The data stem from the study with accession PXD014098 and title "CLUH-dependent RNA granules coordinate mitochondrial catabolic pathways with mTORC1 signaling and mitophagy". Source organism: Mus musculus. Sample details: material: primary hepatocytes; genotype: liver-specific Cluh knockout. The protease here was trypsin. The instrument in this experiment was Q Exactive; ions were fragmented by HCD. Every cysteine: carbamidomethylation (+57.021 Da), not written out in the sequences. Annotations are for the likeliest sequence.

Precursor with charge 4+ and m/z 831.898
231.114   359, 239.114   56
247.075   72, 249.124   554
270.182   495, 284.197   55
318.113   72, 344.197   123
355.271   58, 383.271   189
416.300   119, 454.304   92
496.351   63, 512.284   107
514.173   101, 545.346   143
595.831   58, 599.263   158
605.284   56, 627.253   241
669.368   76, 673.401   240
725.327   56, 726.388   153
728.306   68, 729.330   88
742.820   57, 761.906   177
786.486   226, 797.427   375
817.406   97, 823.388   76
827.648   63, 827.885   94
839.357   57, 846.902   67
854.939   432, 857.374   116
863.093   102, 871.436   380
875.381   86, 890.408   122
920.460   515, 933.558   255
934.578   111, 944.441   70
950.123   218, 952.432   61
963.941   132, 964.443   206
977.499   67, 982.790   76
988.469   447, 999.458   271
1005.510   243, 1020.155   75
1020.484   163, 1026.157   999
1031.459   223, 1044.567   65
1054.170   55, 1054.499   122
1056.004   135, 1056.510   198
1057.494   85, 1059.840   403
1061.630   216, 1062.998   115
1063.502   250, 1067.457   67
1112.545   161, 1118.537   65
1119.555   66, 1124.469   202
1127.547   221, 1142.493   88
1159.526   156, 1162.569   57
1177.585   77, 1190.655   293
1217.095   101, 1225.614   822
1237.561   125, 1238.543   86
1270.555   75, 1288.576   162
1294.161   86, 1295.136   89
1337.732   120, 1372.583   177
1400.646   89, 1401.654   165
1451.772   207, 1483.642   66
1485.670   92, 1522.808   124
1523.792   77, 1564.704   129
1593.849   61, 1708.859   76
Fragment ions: 416.300 (y3), 545.346 (y4), 673.401 (y5), 786.486 (y6), 933.558 (y7), 1190.655 (y9), 595.831 (y9²⁺), 1337.732 (y10), 669.368 (y10²⁺), 1451.772 (y11), 726.388 (y11²⁺), 1522.808 (y12), 761.906 (y12²⁺), 1593.849 (y13), 797.427 (y13²⁺), 1708.859 (y14), 854.939 (y14²⁺), 920.460 (y15²⁺), 1005.510 (y17²⁺), 1127.547 (y19²⁺), 1225.614 (y21²⁺), 817.406 (y21³⁺), 863.093 (y22³⁺), 950.123 (y24³⁺), 988.469 (y25³⁺), 1026.157 (y26³⁺), 1059.840 (y27³⁺), 249.124 (b2), 875.381 (b7), 1372.583 (b12), 1485.670 (b13), 1054.499 (y18-NH3²⁺), 1118.537 (y19-H2O²⁺), 1217.095 (y21-NH3²⁺), 231.114 (b2-H2O), 344.197 (b3-H2O), 857.374 (b7-H2O), 827.648 (precursor-NH3⁴⁺), 239.114 (TH internal), 247.075 (MD internal), 318.113 (MDA internal), 514.173 (DCTH internal)
Ranking:
- FTLDCTHPVEDGIMDAANFEQFLQERIK (prob. 99%)
Formula: C146H222N38O47S2; Intensity explained: 57%; From protein: Large ribosomal subunit protein eL22 (Rpl22, P67984); Organism: Mus musculus; Observed mass: 3323.563 Da; Residues whose order the peaks leave open: C5-T6, P8-V9, E10-D11, E20-Q21, R26-K28